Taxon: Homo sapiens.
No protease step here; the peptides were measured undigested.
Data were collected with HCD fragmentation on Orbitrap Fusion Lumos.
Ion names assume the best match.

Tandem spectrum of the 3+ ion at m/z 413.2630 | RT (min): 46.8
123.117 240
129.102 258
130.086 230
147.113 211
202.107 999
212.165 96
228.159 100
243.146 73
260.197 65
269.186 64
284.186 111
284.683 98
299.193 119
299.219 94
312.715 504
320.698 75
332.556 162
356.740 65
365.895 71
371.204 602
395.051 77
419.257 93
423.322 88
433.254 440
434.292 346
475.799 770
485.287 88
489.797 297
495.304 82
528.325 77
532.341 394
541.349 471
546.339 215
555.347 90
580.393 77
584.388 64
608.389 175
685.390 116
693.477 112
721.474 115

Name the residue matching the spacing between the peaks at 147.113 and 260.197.
A gap of 113.084 fits leucine or isoleucine (L/I), residue mass 113.084.

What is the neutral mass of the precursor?
Computed: 1236.767 Da. Method: (m/z − 1.00728) × 3.

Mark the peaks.
y1 = 147.113, y2 = 260.197, y7^2+ = 434.292, b3 = 371.204, b5^2+ = 320.698, b7^2+ = 433.254, b8^2+ = 489.797, b9^2+ = 546.339, y1-H2O = 129.102, y1-NH3 = 130.086, int(IRPQ) = 495.304

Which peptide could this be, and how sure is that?
RVDIRPQLLK
Match confidence: firm
Lower-ranked matches: none in contention

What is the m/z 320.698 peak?
m/z 320.698 = b5^2+; the first 5 residues (RVDIR), charge 2+.

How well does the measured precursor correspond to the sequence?
The m/z should be 413.2628 in theory, so the error is +0.4 ppm.